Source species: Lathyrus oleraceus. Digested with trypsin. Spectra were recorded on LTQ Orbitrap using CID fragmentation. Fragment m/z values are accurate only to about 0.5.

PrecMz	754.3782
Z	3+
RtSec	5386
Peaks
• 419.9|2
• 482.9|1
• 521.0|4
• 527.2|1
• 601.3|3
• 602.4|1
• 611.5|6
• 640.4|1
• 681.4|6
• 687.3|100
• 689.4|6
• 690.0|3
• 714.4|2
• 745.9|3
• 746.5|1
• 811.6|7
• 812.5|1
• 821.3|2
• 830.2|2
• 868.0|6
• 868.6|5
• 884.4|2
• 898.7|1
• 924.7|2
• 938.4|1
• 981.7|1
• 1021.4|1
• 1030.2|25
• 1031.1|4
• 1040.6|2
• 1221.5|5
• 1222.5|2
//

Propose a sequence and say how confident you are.
AMPNILMLRPADGNETAGAYR, 99%

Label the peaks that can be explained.
1221.5 (y12), 611.5 (y12^2), 689.4 (y13^2 +R), 745.9 (y14^2 +L), 811.6 (y15^2 +M), 868.0 (y16^2 +L), 1030.2 (y19^2 +PNI), 687.3 (y19^3), 521.0 (b9^2), 1222.5 (y12 iso1)

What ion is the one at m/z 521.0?
m/z 521.0 is labelled b9^2, which refers to the first 9 residues (AMPNILMLR), charge 2+.